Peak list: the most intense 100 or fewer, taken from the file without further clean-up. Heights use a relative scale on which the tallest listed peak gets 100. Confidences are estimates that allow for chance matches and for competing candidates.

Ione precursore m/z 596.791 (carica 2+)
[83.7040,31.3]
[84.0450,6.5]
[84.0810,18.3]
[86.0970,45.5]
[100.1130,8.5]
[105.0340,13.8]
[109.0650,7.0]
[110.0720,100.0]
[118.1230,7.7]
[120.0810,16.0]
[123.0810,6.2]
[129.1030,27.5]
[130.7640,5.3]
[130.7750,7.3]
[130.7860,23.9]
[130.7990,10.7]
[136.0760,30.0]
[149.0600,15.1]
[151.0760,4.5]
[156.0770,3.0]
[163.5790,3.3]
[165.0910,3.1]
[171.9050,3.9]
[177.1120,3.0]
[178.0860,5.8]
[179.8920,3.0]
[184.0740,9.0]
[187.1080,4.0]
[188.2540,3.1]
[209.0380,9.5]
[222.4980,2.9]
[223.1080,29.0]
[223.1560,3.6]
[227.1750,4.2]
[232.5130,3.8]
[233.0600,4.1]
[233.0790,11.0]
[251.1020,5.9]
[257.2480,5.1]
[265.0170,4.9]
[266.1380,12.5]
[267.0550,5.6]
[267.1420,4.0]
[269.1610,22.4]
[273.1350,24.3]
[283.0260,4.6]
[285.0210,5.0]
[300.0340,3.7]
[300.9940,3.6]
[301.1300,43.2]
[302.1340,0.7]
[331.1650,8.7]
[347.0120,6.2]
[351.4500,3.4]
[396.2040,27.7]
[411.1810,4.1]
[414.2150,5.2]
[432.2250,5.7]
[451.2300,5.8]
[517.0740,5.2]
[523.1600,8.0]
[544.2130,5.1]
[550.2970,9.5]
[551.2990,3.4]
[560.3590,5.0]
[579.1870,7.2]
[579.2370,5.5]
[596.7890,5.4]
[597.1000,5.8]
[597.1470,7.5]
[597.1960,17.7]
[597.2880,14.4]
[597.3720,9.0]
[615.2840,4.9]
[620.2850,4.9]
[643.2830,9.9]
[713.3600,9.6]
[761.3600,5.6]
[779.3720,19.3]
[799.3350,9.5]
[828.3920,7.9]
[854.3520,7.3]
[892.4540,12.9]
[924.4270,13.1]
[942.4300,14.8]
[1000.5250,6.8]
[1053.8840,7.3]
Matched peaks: 86.10 [Imm-L/I]; 110.07 [Imm-H]; 136.08 [Imm-Y]; 223.11 [int(SY-CO)]; 251.10 [int(SY)]; 269.16 [y2]; 273.14 [a2]; 301.13 [b2]; 302.13 [b2 isotope]; 396.20 [b3-H2O]; 414.22 [b3]; 432.23 [y3]; 761.36 [b6]; 779.37 [y6]; 892.45 [y7]; 924.43 [b7]
Putative IDs:
- HYLPSYYHL (confidence 95%)
Explained intensity: 41% | Backbone bonds with an ion: 4 of 8 | Species: Homo sapiens | Order not shown by the fragments: H1-Y2, P4-Y6, H8-L9

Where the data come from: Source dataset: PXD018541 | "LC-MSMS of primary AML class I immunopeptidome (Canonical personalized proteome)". Species of origin: Homo sapiens. Sample details: material: leukemic blasts; clinical group: acute myeloid leukemia; extract: MHC class I peptides. The spectra come from peptides that were not subjected to protease digestion. Measurements were performed with Q Exactive HF as the instrument.